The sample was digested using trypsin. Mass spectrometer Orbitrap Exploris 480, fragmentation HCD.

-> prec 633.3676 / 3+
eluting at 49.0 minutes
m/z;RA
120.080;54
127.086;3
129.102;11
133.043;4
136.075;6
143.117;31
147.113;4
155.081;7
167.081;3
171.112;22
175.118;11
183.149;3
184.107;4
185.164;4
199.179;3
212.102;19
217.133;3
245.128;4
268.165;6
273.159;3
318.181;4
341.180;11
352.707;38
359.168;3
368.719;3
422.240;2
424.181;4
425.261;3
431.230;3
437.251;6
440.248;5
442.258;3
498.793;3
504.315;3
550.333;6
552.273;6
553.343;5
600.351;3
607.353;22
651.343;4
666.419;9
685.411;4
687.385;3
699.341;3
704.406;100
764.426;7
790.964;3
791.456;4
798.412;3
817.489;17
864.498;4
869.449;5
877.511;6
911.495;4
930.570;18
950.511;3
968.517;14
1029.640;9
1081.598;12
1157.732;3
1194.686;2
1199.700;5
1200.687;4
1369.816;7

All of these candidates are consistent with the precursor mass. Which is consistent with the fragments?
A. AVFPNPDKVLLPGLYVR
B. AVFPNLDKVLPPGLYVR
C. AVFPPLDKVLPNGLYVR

Best fit: A
Matched b and y fragment ions: 20 for A, 13 for B and 8 for C.

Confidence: 0.99
Peak labels:
y1	175.118
y3	437.251
y4	550.333
y5	607.353
y6	704.406
y6 2+	352.707
y7	817.489
y8	930.570
y9	1029.640
y10	1157.732
y12	1369.816
y12 2+	685.411
y14 2+	790.964
y15 2+	864.498
b2	171.112
b3	318.181
b8	869.449
b9	968.517
b10	1081.598
b11	1194.686
y6-NH3	687.385
b9-H2O	950.511
a2	143.117
int. PG-CO	127.086
int. PG	155.081
int. PN-CO	184.107
int. PN	212.102
int. FP-CO	217.133
int. FP	245.128
int. LPG	268.165
int. PDK	341.180
int. FPN	359.168
int. PNPD	424.181
int. PGLY	431.230
int. PDKV	440.248
int. PNPDK	552.273
int. PNPDKV	651.343
int. PDKVLL	666.419
F immonium	120.080
Y immonium	136.075